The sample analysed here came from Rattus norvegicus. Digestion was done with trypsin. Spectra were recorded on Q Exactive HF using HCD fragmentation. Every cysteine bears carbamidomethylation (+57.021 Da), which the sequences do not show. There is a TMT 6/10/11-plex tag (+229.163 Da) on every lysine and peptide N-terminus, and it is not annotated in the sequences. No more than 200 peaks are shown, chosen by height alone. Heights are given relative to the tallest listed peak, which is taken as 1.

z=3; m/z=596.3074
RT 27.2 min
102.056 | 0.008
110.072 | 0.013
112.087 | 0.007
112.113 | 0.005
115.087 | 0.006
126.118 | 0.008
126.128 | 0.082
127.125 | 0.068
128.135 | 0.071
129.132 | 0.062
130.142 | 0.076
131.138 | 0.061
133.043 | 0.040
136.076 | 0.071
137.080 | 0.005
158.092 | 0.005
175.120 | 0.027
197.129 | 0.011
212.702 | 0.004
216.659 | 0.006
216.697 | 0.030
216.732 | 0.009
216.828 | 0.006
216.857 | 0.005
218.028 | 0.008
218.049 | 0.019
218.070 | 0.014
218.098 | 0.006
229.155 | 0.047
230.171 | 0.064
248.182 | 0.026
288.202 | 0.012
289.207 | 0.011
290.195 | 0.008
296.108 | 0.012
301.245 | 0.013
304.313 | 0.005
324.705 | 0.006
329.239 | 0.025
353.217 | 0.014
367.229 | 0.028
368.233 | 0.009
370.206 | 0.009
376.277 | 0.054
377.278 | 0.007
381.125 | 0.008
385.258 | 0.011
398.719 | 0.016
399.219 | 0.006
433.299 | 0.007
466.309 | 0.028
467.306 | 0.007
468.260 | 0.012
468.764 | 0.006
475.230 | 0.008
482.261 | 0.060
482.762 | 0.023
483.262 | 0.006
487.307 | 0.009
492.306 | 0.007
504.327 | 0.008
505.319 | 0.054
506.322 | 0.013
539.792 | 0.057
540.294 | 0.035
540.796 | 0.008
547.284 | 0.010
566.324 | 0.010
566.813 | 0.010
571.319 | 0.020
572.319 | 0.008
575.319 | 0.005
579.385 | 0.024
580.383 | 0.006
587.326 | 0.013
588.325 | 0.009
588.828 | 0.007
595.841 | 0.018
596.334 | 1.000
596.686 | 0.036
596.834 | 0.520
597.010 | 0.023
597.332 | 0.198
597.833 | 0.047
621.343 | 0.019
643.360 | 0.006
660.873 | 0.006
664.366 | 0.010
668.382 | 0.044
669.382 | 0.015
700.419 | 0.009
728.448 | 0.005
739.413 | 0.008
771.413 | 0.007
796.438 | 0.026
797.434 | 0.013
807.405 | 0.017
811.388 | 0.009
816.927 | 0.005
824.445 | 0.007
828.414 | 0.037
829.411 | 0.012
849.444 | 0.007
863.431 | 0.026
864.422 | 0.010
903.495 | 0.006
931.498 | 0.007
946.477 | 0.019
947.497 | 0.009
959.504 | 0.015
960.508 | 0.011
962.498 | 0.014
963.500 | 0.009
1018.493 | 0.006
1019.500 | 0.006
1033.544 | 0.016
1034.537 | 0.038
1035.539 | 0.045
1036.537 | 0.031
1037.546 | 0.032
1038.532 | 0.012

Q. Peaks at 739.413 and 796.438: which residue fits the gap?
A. The gap is 57.025, which matches glycine (G), residue mass 57.021.

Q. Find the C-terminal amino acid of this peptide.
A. K = lysine.

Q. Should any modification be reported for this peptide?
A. No, there is none to report.

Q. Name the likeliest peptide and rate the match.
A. {"HVLCGYCYEK": "secure"}

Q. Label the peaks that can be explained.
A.
126.128  tag reporter
130.142  tag reporter
136.076  Imm-Y
128.135  tag reporter
127.125  tag reporter
230.171  cleaved tag
129.132  tag reporter
131.138  tag reporter
376.277  y1
505.319  y2
668.382  y3
133.043  Imm-C(cam)
828.414  y4
367.229  b1
796.438  b5
579.385  b3
398.719  b5++
959.504  b6
669.382  y3 isotope
110.072  Imm-H
506.322  y2 isotope
797.434  b5 isotope
829.411  y4 isotope
960.508  b6 isotope
370.206  b4++
487.307  y2-H2O
811.388  y4-NH3
368.233  b1 isotope
102.056  Imm-E
739.413  b4
126.118  tag reporter
290.195  b3++
381.125  internal CGY
931.498  a6
377.278  y1 isotope
399.219  b5++ isotope
580.383  b3 isotope
137.080  Imm-Y isotope

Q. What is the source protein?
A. Large ribosomal subunit protein bL32m (Mrpl32, D4AEG6), residues 192 to 201.